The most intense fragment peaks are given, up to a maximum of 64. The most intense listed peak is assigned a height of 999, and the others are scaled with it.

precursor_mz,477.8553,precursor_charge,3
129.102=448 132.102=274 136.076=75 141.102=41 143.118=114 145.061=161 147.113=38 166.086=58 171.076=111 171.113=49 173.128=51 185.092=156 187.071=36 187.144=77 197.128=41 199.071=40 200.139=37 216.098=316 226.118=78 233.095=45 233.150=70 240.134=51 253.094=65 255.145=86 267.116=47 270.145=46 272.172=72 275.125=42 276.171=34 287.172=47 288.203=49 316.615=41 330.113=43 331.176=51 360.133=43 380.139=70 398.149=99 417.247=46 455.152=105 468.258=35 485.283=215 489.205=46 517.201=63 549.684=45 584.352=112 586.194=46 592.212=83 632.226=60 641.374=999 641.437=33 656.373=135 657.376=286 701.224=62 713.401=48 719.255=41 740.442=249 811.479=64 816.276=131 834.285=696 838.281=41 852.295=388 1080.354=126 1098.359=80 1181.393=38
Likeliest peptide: EMHHDSDMDTTL
Estimated probability: 90%
Other candidates: none close
Error: -0.1 ppm; Matched intensity: 31%; Neutral mass: 1430.544 Da; Residues whose order the peaks leave open: E1-H3, H4-D7, M8-D9
Interpreted peaks:
ion	m/z
y1 +L	132.102
y2 +T	233.150
b3 +EMH	398.149
b7	852.295
b9 +MD	1098.359
b9++	549.684
b3-H2O	380.139
b4-H2O	517.201
b5-H2O	632.226
b5-H2O++	316.615
b6-H2O	719.255
b6-H2O++	360.133
b7-H2O	834.285
b9-H2O	1080.354
b10-H2O	1181.393
a2	233.095
internal HDSD	455.152

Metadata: Source species: Caenorhabditis elegans. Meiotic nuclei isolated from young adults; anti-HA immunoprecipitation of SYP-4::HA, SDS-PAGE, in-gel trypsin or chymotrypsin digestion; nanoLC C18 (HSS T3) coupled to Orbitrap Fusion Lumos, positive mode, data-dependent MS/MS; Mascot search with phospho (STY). Sample details: strain: syp-4::ha(ie29); gfp::cosa-1(meIs8); genotype: HA-tagged SYP-4, GFP-tagged COSA-1; material: meiotic nuclei from germline; time: young adult (48 hours after L1); medium: peptone-enriched nematode growth medium with E. coli OP50; treatment: bait: anti-HA antibody (SYP-4::HA); extract: anti-HA immunoprecipitation, in-gel digestion. For digestion, chymotrypsin was used.